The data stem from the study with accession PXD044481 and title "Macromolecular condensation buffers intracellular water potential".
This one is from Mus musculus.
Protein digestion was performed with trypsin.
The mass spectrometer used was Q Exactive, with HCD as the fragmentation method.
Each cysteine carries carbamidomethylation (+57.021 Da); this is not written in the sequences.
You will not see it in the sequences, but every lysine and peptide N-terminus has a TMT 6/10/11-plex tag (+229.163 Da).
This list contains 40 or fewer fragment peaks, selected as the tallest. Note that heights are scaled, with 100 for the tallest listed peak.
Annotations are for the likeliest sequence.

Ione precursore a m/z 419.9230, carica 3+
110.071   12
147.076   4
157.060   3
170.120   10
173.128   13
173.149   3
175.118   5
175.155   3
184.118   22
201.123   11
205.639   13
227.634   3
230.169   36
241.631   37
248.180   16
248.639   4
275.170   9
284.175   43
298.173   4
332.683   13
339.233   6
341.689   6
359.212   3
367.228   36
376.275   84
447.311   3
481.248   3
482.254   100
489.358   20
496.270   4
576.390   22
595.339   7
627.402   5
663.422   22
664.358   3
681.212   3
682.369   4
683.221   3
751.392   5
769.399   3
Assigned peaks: y1 (376.275) | y2 (489.358) | y3 (576.390) | y4 (663.422) | b1 (367.228) | b1(2+) (184.118) | b2 (482.254) | b2(2+) (241.631) | b3 (595.339) | b3(2+) (298.173) | b4 (682.369) | b4(2+) (341.689) | b5 (769.399) | b4-18 (664.358) | b4-18(2+) (332.683) | b5-18 (751.392) | a1 (339.233) | int(IS-28) (173.128) | int(IS) (201.123) | immonium H (110.071) | cleaved tag (230.169)
First choice: HDISSIK [99%]
Chemical formula: C50[13C]8H98N12[15N]2O16; Monoisotopic mass: 1256.7494 Da; Mass error: -1.8 ppm; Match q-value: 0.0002; From protein: Procollagen-lysine,2-oxoglutarate 5-dioxygenase 2 (Plod2, Q9R0B9); Position in protein: 352-358; Order not fixed by the main ion series: none